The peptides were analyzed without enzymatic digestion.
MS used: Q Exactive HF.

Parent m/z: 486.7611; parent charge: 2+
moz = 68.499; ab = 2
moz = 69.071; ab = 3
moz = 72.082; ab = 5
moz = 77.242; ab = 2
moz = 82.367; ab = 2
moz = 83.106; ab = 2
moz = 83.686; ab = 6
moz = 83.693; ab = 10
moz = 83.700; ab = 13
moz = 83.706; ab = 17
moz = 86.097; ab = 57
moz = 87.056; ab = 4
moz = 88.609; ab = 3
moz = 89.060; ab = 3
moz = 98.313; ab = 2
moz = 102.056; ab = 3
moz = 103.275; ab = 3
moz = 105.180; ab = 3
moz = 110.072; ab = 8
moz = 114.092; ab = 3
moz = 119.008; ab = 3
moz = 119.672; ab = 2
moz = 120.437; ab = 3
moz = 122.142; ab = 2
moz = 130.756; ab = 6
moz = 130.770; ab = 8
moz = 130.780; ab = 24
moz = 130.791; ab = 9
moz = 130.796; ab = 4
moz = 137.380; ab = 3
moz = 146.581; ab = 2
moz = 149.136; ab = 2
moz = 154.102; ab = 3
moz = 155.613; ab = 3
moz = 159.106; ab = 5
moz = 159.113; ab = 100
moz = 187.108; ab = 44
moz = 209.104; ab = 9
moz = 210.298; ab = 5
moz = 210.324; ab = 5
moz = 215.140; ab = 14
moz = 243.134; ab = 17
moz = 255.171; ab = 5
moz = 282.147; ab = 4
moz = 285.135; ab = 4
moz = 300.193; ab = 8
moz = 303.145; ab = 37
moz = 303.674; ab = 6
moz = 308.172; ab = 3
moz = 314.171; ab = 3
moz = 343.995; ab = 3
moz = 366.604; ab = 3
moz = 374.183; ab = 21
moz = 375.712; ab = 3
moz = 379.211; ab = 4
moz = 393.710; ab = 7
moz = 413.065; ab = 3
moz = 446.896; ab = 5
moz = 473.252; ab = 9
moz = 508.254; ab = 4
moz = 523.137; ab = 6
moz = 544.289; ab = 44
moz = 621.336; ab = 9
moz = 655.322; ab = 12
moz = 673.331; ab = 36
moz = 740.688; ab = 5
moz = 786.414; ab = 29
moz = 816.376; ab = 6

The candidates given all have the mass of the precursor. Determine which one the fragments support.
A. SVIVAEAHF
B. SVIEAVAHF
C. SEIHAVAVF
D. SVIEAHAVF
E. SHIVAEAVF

Answer: B
Ion types: b and y; matched: 7 for A, 9 for B, 0 for C, 7 for D and 0 for E.

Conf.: 0.99
What each peak is:
- 72.08: imm. V
- 86.10: imm. L/I
- 102.06: imm. E
- 110.07: imm. H
- 159.11: a2
- 187.11: b2
- 209.10: internal AH
- 215.14: internal IE-CO
- 243.13: internal IE
- 285.14: y2-H2O
- 300.19: b3
- 303.15: y2
- 308.17: internal VAH
- 314.17: internal IEA
- 374.18: y3
- 379.21: internal AVAH
- 393.71: y7++
- 473.25: y4
- 544.29: y5
- 655.32: y6-H2O
- 673.33: y6
- 786.41: y7